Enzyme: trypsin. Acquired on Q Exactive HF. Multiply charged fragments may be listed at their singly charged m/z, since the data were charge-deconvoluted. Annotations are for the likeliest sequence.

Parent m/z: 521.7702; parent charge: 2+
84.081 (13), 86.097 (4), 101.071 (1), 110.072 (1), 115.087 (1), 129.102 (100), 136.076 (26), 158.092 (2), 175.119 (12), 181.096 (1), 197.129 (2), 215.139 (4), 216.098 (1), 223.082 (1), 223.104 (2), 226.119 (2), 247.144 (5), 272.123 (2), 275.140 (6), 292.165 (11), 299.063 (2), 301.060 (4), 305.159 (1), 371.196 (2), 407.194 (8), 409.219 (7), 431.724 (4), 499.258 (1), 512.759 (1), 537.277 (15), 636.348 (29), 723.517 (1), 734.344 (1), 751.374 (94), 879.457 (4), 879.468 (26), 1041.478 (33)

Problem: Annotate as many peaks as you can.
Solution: 175.119: y1, 409.219: y3, 537.277: y4, 636.348: y5, 751.374: y6, 879.468: y7, 292.165: b2, 407.194: b3, 158.092: y1-NH3, 305.159: y2-NH3, 734.344: y6-NH3, 431.724: y7-NH3++, 275.140: b2-NH3, 512.759: parent-H2O++, 216.098: int(QS), 84.081: imm(K-NH3), 101.071: imm(Q), 136.076: imm(Y)

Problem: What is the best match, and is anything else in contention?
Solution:
1. YKDVQSFR | 99%

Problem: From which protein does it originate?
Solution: 40S ribosomal protein S25 (VDGE_07533, A0A2J8E8E2), residues 37 to 44; it is shared, with other genes numbering 1.

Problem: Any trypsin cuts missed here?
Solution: The missed-cleavage count is 1, with no cut after K2.

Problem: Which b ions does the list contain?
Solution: b2 and b3.

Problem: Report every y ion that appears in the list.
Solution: y1, y3, y4, y5, y6 and y7.